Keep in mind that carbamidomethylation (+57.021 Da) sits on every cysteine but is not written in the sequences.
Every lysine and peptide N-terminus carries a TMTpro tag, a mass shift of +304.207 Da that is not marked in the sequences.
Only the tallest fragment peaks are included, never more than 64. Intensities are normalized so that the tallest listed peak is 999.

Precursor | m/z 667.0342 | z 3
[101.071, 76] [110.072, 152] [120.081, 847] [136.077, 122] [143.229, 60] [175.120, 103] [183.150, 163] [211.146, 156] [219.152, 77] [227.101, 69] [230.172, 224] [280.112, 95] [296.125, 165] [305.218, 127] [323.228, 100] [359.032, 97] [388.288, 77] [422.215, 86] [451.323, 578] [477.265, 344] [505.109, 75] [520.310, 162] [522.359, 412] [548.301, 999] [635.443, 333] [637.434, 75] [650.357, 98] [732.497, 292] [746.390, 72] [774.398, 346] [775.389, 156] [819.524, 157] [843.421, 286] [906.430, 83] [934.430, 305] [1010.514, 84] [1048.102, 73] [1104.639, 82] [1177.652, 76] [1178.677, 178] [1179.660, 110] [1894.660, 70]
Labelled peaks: 451.323 y1, 522.359 y2, 635.443 y3, 732.497 y4, 819.524 y5, 477.265 b2, 548.301 b3, 774.398 b5, 934.430 b6, 520.310 a3, 906.430 a6, 183.150 internal PL-CO, 211.146 internal PL, 120.081 F immonium, 305.218 whole tag
Call: GDAPECFVSPLAK, very high, 99%
Molecular formula: C77[13C]14H145N17[15N]4O26S
Calculated monoisotopic mass: 1998.0741 Da
Precursor mass error: +3.3 ppm
Share of listed intensity explained: 64%
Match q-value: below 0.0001
Order not fixed by the main ion series: G1-D2, P4-E5, F7-V8

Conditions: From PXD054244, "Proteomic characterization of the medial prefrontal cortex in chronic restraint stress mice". The sample under study is from Mus musculus. Experimental condition: material: medial prefrontal cortex. Cleaved with trypsin. Instrument used: Orbitrap Fusion Lumos.